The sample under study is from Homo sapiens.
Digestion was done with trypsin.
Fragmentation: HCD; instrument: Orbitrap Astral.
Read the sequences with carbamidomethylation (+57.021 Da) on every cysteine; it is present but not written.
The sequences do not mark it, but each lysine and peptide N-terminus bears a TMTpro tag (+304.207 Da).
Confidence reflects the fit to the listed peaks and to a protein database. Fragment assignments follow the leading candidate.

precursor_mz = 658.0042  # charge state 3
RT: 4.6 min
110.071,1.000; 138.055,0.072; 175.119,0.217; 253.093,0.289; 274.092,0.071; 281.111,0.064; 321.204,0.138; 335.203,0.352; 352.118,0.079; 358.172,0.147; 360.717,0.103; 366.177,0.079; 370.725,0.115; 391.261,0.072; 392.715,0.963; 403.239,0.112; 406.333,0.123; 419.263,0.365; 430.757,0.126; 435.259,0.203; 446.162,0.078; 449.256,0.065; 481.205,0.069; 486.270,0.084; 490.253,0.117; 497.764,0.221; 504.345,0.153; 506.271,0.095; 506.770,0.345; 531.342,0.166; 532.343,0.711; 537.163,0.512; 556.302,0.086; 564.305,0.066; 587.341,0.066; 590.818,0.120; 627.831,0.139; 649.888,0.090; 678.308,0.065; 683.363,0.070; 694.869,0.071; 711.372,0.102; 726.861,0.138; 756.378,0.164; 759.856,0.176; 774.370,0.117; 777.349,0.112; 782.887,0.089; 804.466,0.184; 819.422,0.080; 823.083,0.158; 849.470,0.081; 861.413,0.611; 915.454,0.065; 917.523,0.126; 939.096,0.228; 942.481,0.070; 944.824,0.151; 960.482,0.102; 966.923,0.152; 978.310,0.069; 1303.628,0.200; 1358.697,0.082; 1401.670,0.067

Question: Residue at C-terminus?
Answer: Arginine, i.e. R.

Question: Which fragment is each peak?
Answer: 175.119 y1 | 774.370 y6 | 861.413 y7 | 960.482 y8 | 1303.628 y11 | 419.263 b1 | 532.343 b2 | 335.203 b3(2+) | 392.715 b4(2+) | 449.256 b5(2+) | 506.770 b6(2+) | 556.302 b7(2+) | 756.378 y6-H2O | 942.481 y8-H2O | 497.764 b6-H2O(2+) | 590.818 b8-H2O(2+) | 391.261 a1 | 504.345 a2 | 253.093 int HD | 366.177 int LHD | 481.205 int HDLD | 110.071 imm H

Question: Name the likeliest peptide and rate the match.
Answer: NLHDLDVSDNQLER, 99%

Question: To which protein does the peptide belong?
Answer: Vasorin (VASN, Q6EMK4), residues 217 to 230.

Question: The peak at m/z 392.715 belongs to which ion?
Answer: That peak, m/z 392.715, is b4(2+): the first 4 residues (NLHD), charge 2+.

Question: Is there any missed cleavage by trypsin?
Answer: None present.

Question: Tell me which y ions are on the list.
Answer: y1, y6, y7, y8 and y11.